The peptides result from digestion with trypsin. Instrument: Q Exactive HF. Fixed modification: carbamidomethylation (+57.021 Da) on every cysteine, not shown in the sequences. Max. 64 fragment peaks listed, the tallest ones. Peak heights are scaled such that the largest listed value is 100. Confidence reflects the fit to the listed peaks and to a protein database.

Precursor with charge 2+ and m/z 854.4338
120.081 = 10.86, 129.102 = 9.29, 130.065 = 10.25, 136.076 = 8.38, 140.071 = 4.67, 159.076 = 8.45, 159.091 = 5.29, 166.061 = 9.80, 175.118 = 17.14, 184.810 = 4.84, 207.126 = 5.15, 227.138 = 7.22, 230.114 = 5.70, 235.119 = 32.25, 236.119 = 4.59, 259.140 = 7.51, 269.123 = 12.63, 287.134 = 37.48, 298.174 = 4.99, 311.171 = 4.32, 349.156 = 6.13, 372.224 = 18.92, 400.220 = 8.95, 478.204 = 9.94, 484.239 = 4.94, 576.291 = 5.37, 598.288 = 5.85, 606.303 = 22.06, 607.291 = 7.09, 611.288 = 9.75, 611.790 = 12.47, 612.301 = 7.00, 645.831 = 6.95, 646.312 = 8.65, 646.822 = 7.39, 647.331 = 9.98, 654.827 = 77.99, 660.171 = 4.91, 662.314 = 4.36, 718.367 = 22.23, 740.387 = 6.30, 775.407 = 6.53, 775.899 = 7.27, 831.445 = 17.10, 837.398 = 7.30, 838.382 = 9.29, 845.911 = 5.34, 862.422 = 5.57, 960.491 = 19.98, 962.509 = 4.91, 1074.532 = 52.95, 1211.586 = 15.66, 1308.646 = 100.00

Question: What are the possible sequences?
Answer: SAAGLPHNEIAAQICR (near certain, 99%)

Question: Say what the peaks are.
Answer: 175.12 -> y1 | 576.29 -> y4 | 647.33 -> y5 | 718.37 -> y6 | 831.45 -> y7 | 960.49 -> y8 | 1074.53 -> y9 | 1211.59 -> y10 | 606.30 -> y10++ | 1308.65 -> y11 | 654.83 -> y11++ | 775.41 -> y14++ | 159.08 -> b2 | 230.11 -> b3 | 287.13 -> b4 | 400.22 -> b5 | 645.83 -> y11-H2O++ | 646.31 -> y11-NH3++ | 269.12 -> b4-H2O | 259.14 -> a4 | 372.22 -> a5 | 845.91 -> precursor-NH3++ | 207.13 -> internal PH-CO | 235.12 -> internal PH | 478.20 -> internal PHNE